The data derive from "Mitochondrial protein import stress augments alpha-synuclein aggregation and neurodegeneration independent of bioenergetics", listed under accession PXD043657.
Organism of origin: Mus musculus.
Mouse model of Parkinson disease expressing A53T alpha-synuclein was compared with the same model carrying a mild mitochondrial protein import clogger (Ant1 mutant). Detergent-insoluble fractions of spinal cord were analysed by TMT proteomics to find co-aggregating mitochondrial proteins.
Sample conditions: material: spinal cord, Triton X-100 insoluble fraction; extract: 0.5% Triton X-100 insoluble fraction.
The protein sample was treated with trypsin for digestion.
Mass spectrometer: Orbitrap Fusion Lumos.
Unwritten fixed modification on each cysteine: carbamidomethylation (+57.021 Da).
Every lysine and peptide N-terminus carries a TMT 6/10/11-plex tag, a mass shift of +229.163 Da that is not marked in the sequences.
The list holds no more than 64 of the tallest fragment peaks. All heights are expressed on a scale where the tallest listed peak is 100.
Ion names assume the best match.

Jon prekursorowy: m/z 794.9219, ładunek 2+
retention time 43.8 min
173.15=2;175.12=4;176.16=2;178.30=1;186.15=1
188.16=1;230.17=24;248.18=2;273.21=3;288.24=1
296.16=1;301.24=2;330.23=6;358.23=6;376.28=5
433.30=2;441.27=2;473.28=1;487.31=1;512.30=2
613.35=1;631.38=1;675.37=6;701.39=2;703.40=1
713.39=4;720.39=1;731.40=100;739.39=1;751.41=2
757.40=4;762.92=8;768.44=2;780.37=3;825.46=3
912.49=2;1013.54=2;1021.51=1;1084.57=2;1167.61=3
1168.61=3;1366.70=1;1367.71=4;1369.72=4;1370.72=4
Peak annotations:
175.12	y1 +R
473.28	y5
768.44	y8 +PPT
825.46	y9 +G
912.49	y10 +S
1013.54	y11 +T
1084.57	y12 +A
358.23	b1 +Q
751.41	y8-NH3
1167.61	y13-CH4SO
441.27	b2-CH4SO
512.30	b3-CH4SO
613.35	b4-CH4SO
757.40	b6-CH4SO
330.23	a1
762.92	p-CH4SO 2+
230.17	cleaved tag
1168.61	y13-CH4SO iso1
Interpretation: QM(ox)ATSGPPTAGGLR
Probability correct: 0.90
Mods: oxidation on M2 | Calculated mass: 1587.8242 Da | Explained intensity: 33% | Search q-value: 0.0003 | Measured neutral mass: 1587.829 Da